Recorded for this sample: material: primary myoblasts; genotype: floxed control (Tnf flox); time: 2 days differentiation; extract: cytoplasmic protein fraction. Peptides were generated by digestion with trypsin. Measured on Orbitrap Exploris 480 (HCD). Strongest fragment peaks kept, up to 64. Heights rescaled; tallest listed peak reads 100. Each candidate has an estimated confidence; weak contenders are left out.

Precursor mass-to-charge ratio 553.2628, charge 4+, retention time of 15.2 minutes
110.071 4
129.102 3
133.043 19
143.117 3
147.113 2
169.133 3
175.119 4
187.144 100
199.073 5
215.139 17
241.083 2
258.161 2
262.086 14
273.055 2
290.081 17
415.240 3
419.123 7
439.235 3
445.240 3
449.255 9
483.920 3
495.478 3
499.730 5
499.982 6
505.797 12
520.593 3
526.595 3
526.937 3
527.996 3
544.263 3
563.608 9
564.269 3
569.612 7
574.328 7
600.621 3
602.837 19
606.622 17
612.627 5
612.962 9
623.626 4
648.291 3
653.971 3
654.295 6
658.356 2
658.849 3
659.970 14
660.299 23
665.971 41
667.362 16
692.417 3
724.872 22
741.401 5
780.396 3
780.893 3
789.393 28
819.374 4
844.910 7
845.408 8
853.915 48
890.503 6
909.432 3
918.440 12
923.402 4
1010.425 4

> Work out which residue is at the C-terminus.
R, that is, arginine.

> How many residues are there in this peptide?
Its length is 19 residues.

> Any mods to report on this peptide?
Yes, this peptide has carbamidomethylation on C3.

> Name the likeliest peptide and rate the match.
TLC[+57.0215]EEEDEGHIRPQQAAAR (confidence 99%)

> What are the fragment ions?
110.071 imm. H
133.043 imm. C(cam)
175.119 y1
187.144 a2
215.139 b2
262.086 internal C[+57.0215]E-CO
290.081 internal C[+57.0215]E
419.123 internal C[+57.0215]EE
445.240 y12^3
449.255 y8^2
499.730 y17^4
499.982 y17^4 isotope
505.797 y9^2
526.595 y14^3
569.612 y15^3
574.328 y10^2
602.837 y11^2
612.627 y16^3
612.962 y16^3 isotope
658.356 y12-H2O^2
658.849 y12-NH3^2
665.971 y17^3
667.362 y12^2
724.872 y13^2
741.401 y7
789.393 y14^2
844.910 y15-H2O^2
845.408 y15-NH3^2
853.915 y15^2
909.432 y16-H2O^2
918.440 y16^2